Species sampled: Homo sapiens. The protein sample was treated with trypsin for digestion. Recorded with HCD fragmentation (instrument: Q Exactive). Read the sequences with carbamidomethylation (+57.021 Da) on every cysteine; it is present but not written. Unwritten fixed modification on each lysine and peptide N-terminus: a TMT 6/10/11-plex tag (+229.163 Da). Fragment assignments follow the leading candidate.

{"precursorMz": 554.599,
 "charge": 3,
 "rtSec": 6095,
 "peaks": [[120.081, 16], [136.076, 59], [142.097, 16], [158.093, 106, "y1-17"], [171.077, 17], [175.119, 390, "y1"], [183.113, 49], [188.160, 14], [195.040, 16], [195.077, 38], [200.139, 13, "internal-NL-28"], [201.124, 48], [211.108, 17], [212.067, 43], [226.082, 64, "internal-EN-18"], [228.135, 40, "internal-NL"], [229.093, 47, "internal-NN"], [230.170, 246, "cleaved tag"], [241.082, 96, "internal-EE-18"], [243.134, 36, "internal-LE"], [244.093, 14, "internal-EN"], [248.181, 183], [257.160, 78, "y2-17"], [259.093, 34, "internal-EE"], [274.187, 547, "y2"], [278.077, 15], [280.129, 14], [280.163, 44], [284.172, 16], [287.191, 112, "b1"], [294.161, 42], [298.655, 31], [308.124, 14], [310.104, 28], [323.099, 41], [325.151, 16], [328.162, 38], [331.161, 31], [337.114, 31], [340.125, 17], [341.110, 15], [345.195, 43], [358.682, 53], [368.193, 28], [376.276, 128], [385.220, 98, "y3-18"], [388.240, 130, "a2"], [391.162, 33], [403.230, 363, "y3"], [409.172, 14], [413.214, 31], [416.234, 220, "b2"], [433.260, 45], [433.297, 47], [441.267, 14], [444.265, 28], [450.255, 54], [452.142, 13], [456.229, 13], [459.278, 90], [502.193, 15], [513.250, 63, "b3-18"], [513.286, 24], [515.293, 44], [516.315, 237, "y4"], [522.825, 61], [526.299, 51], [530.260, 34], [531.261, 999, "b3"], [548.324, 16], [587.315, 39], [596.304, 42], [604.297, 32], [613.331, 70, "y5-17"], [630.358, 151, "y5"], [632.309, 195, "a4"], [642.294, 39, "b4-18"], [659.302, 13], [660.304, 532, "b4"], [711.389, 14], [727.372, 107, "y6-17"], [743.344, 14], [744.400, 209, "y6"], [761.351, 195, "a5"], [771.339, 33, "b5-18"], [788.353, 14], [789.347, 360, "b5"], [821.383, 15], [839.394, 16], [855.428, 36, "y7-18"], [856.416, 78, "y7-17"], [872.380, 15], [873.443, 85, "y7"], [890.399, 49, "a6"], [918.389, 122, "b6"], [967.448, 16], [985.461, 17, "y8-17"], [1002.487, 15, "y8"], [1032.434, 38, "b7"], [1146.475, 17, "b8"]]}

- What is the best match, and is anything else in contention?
  GEDEEENNLEVR - near certain

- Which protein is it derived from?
  Dolichyl-diphosphooligosaccharide--protein glycosyltransferase subunit 1 (RPN1, P04843), residues 90 to 101.